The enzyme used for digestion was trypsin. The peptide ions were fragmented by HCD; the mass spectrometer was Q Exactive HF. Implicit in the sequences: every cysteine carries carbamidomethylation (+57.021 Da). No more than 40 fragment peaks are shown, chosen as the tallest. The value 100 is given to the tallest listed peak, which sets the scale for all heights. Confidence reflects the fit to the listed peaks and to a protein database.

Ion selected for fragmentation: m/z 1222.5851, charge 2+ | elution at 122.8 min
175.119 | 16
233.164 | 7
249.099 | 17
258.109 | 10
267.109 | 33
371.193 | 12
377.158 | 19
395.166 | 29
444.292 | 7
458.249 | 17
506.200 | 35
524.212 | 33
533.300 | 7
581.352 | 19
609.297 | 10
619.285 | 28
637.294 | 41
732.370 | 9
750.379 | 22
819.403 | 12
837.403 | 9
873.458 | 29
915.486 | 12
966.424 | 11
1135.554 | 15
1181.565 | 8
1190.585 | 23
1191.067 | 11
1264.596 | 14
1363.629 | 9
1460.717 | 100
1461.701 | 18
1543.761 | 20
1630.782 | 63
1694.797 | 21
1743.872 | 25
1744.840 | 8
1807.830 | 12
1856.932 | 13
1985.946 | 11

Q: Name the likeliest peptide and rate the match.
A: EHQELLSM[Oxidation]PVEFDYEHGLVR
Est. probability: 99%
Alternatives: -

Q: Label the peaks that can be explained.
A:
175.119: y1
444.292: y4
581.352: y5
873.458: y7
1135.554: y9
1264.596: y10
1460.717: y12
1694.797: y14
267.109: b2
395.166: b3
524.212: b4
637.294: b5
750.379: b6
837.403: b7
1543.761: y13-64
1630.782: y14-64
1743.872: y15-64
249.099: b2-18
377.158: b3-18
506.200: b4-18
619.285: b5-18
732.370: b6-18
819.403: b7-18
609.297: a5
1190.585: parent-64(2+)
258.109: int(QE)
371.193: int(QEL)

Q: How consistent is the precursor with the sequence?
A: Compared with the calculated m/z (1222.5812), the error amounts to +3.2 ppm.

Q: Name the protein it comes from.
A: Vitellogenin-6 (vit-6, P18948, Caenorhabditis elegans), residues 114 to 133.

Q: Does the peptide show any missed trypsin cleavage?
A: There are none.

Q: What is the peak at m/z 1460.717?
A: At m/z 1460.717: y12, corresponding to the last 12 residues (PVEFDYEHGLVR), charge 1+.